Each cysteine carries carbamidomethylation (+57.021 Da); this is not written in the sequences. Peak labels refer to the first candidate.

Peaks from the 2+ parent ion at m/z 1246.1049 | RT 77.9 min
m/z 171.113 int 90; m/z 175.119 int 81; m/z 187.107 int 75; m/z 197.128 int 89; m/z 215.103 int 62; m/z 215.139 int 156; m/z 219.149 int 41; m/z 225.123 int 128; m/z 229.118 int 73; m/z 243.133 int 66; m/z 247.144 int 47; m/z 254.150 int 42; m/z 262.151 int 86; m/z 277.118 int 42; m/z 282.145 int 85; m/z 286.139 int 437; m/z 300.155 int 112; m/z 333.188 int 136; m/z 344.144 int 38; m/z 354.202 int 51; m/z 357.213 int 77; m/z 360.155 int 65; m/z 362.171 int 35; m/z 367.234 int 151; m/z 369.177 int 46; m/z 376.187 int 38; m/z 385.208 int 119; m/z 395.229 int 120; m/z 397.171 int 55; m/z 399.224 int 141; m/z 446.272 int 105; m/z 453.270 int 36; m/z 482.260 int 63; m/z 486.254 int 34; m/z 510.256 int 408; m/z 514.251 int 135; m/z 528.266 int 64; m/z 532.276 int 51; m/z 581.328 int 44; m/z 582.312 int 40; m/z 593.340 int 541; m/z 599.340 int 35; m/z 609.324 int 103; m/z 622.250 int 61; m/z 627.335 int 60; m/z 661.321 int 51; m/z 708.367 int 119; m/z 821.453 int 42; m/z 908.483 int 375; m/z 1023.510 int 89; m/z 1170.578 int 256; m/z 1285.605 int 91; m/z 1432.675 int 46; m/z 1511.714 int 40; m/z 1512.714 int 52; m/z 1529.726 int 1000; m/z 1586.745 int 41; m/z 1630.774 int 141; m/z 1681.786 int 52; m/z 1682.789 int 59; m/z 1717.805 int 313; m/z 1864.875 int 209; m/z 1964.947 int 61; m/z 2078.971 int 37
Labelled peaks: y1 +R (175.119) | y2 +S (262.151) | y3 +A (333.188) | y4 +L (446.272) | y5 +F (593.340) | y6 +D (708.367) | y7 +I (821.453) | y8 +S (908.483) | y9 +D (1023.510) | y10 +F (1170.578) | y11 +D (1285.605) | y12 +F (1432.675) | y13 +P (1529.726) | y14 +T (1630.774) | y15 +S (1717.805) | y16 +F (1864.875) | y18 +DV (2078.971) | b2 +EI (243.133) | b3 +G (300.155) | b5 +LD (528.266) | b6 +V (627.335) | y13-H2O (1511.714) | b2-H2O (225.123) | b3-H2O (282.145) | b4-H2O (395.229) | b5-H2O (510.256) | b6-H2O (609.324) | a2 (215.139) | a6 (599.340) | int. IG (171.113) | int. DV-CO (187.107) | int. DV (215.103) | int. VF-CO (219.149) | int. LD (229.118) | int. VF (247.144) | int. GLD (286.139) | int. PFD (360.155) | int. DVF (362.171) | int. IDF (376.187) | int. GLDV (385.208) | int. IGLD (399.224) | int. PFDFD (622.250) | y13-H2O isotope (1512.714)
Candidate peptides: {"EIGLDVFSTPFDFDSIDFLASR": 0.99}
Chemical formula: C115H167N25O37
Theoretical neutral mass: 2490.1955 Da
Intensity explained: 84%
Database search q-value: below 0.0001
Protein match: Sialic acid synthase NeuB (neuB, B6EHB9)
Protein positions: 90-111
Measured neutral mass: 2490.195 Da

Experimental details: The biological source of the sample is Aliivibrio salmonicida LFI1238. Recorded for this sample: strain: LFI1238; medium: minimal medium with 1% beta-chitin as sole carbon source; time: mid-exponential phase. Protein digestion was performed with trypsin. Instrument and fragmentation method: Q Exactive, HCD.